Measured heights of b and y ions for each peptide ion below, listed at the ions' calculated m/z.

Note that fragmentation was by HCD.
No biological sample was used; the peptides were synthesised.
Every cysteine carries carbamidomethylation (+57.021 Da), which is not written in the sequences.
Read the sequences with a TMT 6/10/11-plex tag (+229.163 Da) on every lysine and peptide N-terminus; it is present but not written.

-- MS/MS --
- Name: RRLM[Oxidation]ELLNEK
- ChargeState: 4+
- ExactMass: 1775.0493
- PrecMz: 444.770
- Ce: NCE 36
> 268.169|5 b4^3
> 271.690|2 b2^2
> 311.183|100 b5^3
> 348.878|23 b6^3
> 376.276|98 y1
> 386.572|3 b7^3
> 401.750|5 b4^2
> 424.587|7 b8^3
> 466.271|82 b5^2
> 505.318|43 y2
> 522.813|43 b6^2
> 579.355|21 b7^2
> 619.361|26 y3
> 636.376|16 b8^2

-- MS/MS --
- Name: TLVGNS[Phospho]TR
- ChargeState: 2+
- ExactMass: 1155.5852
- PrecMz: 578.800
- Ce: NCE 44
> 175.119|100 y1
> 276.167|41 y2
> 331.218|47 b1
> 444.302|58 b2
> 543.370|38 b3
> 600.392|28 b4
> 714.435|23 b5

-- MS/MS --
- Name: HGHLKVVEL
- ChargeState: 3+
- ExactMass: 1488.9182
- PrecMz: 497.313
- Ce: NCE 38
> 132.102|8 y1
> 281.158|100 b3^2
> 337.700|41 b4^2
> 367.229|15 b1
> 424.251|26 b2
> 516.329|46 b5^2
> 561.310|46 b3
> 565.864|26 b6^2
> 615.398|8 b7^2
> 674.394|3 b4
> 679.919|5 b8^2
> 816.539|13 y5
> 929.623|5 y6

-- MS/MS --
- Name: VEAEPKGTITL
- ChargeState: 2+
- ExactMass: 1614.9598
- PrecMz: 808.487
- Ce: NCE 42
> 132.102|2 y1
> 233.150|10 y2
> 329.239|70 b1
> 431.284|4 y6^2
> 458.281|99 b2
> 529.318|63 b3
> 556.839|17 b6^2
> 585.350|24 b7^2
> 635.874|45 b8^2
> 658.361|100 b4
> 692.416|11 b9^2
> 742.940|5 b10^2
> 755.414|9 b5
> 861.561|6 y6
> 958.613|52 y7
> 1087.656|5 y8
> 1158.693|5 y9
> 1287.736|6 y10

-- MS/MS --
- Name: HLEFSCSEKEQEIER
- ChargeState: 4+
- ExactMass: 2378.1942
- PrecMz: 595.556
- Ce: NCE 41
> 175.119|26 y1
> 184.118|7 b1^2
> 240.660|7 b2^2
> 304.162|4 y2
> 305.182|27 b3^2
> 367.229|100 b1
> 378.716|7 b4^2
> 417.246|10 y3
> 422.232|3 b5^2
> 480.313|33 b2
> 546.288|7 y4
> 580.827|11 y7^2
> 609.356|46 b3
> 645.349|7 y8^2
> 674.347|9 y5
> 688.865|20 y9^2
> 756.424|6 b4
> 768.880|14 y10^2
> 803.389|7 y6
> 812.396|12 y11^2
> 843.456|3 b5
> 885.930|5 y12^2
> 950.451|2 y13^2

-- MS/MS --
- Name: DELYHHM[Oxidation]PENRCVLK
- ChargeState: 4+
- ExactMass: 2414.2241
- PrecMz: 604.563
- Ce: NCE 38
> 345.197|18 b1
> 376.276|32 y1
> 444.227|6 b5^2
> 474.240|34 b2
> 489.360|17 y2
> 509.805|26 y6^2
> 512.756|9 b6^2
> 555.955|2 y11^3
> 574.326|3 y7^2
> 586.274|3 b7^2
> 587.324|54 b3
> 588.428|6 y3
> 622.853|100 y8^2
> 696.370|9 y9^2
> 748.459|8 y4
> 750.387|57 b4
> 764.900|4 y10^2
> 887.446|28 b5

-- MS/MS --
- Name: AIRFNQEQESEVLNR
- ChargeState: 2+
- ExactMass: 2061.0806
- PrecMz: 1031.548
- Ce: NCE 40
> 175.119|100 y1
> 289.162|17 y2
> 301.207|71 b1
> 402.246|15 y3
> 414.291|31 b2
> 501.314|39 y4
> 544.806|16 b7^2
> 570.393|15 b3
> 608.835|17 b8^2
> 630.357|10 y5
> 673.357|40 b9^2
> 716.873|42 b10^2
> 717.389|43 y6
> 781.394|84 b11^2
> 830.928|11 b12^2
> 974.490|17 y8
> 1088.605|26 b7
> 1561.781|19 b11

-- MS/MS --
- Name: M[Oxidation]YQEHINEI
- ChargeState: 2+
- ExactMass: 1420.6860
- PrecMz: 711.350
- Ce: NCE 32
> 261.145|2 y2
> 375.187|6 y3
> 377.206|2 b1
> 467.718|100 b5^2
> 488.271|2 y4
> 524.260|22 b6^2
> 540.269|3 b2
> 581.282|36 b7^2
> 625.330|4 y5
> 645.803|39 b8^2
> 668.328|7 b3
> 754.373|1 y6
> 797.370|28 b4
> 934.429|16 b5
> 1047.513|5 b6

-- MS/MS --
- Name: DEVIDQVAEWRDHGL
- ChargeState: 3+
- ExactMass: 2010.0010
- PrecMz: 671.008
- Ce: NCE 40
> 132.102|3 y1
> 189.123|3 y2
> 326.182|8 y3
> 345.197|12 b1
> 392.198|3 y6^2
> 441.209|5 y4
> 456.720|1 y7^2
> 474.240|63 b2
> 492.238|3 y8^2
> 573.308|100 b3
> 597.310|6 y5
> 686.392|36 b4
> 783.390|25 y6
> 801.419|55 b5
> 843.420|4 b12^2
> 912.432|13 y7
> 929.478|20 b6
> 983.469|29 y8
> 1028.546|2 b7
> 1082.538|8 y9
> 1210.596|2 y10
> 1325.623|2 y11

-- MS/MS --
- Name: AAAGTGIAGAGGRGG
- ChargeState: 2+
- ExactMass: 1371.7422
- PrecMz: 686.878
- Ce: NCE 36
> 133.061|5 y2
> 301.207|100 b1
> 372.244|72 b2
> 403.205|9 y5
> 443.282|40 b3
> 474.242|6 y6
> 500.303|15 b4
> 531.263|17 y7
> 601.351|23 b5
> 602.300|19 y8
> 620.852|51 b13^2
> 649.362|12 b14^2
> 658.372|67 b6
> 715.385|9 y9
> 771.456|39 b7
> 772.406|23 y10
> 842.493|28 b8
> 873.454|16 y11
> 899.515|20 b9
> 930.475|42 y12
> 970.552|18 b10
> 1001.512|48 y13
> 1027.573|8 b11
> 1072.549|58 y14

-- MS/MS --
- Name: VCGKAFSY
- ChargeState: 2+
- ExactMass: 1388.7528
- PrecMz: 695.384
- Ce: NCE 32
> 182.081|4 y1
> 269.113|6 y2
> 329.239|56 b1
> 452.278|25 b4^2
> 487.797|48 b5^2
> 489.269|21 b2
> 531.268|3 y7^2
> 546.291|5 b3
> 561.331|100 b6^2
> 604.847|88 b7^2
> 844.477|7 y5
> 901.498|26 y6
> 974.586|3 b5
> 1061.529|85 y7